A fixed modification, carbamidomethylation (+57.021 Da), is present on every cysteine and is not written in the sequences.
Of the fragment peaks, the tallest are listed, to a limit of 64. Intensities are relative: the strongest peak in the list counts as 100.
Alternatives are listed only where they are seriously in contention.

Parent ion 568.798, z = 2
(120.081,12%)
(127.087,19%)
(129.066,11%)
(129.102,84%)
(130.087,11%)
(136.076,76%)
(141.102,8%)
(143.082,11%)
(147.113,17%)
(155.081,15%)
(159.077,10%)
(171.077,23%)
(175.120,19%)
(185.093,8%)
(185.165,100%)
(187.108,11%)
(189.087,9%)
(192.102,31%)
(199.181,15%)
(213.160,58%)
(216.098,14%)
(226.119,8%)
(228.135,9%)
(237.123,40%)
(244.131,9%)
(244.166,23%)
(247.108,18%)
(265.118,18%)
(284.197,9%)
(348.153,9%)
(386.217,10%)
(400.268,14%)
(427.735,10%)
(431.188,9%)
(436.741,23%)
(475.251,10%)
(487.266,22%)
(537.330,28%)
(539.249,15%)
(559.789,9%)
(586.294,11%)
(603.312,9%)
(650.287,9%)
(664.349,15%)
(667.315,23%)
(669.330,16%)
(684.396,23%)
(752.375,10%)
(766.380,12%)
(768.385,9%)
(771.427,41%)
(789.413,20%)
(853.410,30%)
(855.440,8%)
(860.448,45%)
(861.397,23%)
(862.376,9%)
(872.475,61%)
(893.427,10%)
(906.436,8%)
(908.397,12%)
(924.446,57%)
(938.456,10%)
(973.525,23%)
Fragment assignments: 120.081 (Imm-F), 129.102 (y1-H2O), 130.087 (y1-NH3), 136.076 (Imm-Y), 147.113 (y1), 237.123 (a2), 244.166 (y2), 247.108 (b2-H2O), 265.118 (b2), 348.153 (b3-H2O), 386.217 (y6++), 400.268 (y3), 427.735 (y7-H2O++), 436.741 (y7++), 487.266 (y8++), 537.330 (y4), 559.789 (precursor-H2O++), 684.396 (y5), 771.427 (y6), 872.475 (y7), 893.427 (b7), 973.525 (y8)
Proposed peptides:
- YTTSFHRPK, secure, 99%
PTMs: none
Theoretical neutral mass: 1135.5774 Da
Cleavages seen: 8 of 8
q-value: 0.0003
Stretches of unproven order: none

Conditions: Sample source (organism): Sporothrix sp. EVs lyophilized, bead-lysed in 8 M urea, reduced (DTT), alkylated (iodoacetamide), trypsin-digested, stage-tip desalted; nanoLC C18 90-min gradient on Orbitrap Exploris 480, DDA with HCD. Digested with trypsin. The spectra come from Orbitrap Exploris 480, and fragmentation was by HCD.